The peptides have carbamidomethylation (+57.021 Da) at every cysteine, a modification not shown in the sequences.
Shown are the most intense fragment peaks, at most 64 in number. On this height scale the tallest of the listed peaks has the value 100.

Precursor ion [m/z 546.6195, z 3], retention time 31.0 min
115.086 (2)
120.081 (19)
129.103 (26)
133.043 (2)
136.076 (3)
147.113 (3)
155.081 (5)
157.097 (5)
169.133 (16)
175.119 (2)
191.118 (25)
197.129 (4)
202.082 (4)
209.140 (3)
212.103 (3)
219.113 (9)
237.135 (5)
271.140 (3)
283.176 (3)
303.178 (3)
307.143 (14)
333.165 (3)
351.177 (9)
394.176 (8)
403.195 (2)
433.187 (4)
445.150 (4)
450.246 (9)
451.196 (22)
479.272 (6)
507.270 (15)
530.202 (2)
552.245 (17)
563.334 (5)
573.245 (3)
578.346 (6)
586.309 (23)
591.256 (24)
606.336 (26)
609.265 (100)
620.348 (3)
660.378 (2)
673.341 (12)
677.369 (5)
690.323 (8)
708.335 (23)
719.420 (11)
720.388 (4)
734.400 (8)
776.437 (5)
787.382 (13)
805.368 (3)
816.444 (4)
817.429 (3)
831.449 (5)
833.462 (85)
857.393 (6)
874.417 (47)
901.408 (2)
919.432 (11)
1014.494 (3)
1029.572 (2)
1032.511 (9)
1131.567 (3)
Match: GVNVHVIGGPVGTGSCK (confidence 99%)
Elemental formula: C69H116N22O22S
Calculated mass: 1636.8355 Da
Intensity explained: 70%
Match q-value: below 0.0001
From protein: Carboxylesterase type B domain-containing protein (SMACR_05619, A0A8S8ZQJ7)
Species: Sordaria macrospora
Precursor neutral mass: 1636.837 Da
Labelled peaks: y1 147.113, y2 307.143, y3 394.176, y4 451.196, y5 552.245, y6 609.265, y7 708.335, y8 2+ 403.195, y10 919.432, y11 1032.511, b2 157.097, b3 271.140, b5 507.270, b6 606.336, b7 719.420, b8 776.437, b9 833.462, y4-H2O 433.187, y6-H2O 591.256, y7-H2O 690.323, y8-H2O 787.382, y11-H2O 1014.494, b9-NH3 816.444, a2 129.103, a5 479.272, int GP 155.081, int PV-CO 169.133, int PV 197.129, int VH-CO 209.140, int GGP 212.103, int VH 237.135, int NVH 351.177, int VNVH 450.246, imm C(cam) 133.043
Looks chimeric with: AFSNSPWGAR (2+, m/z 546.77): y1 175.119, b2 219.113, y3 303.178, y5 586.309, y6 673.341, y8 874.417

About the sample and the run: Organism(s): Sordaria macrospora. Sample details: strain: R19027 (wild type); genotype: wild type; genome: PRJNA391581; material: mycelium; time: 7 days; medium: BMM liquid medium; method: trypsin digestion, pH 8. The protease used was trypsin.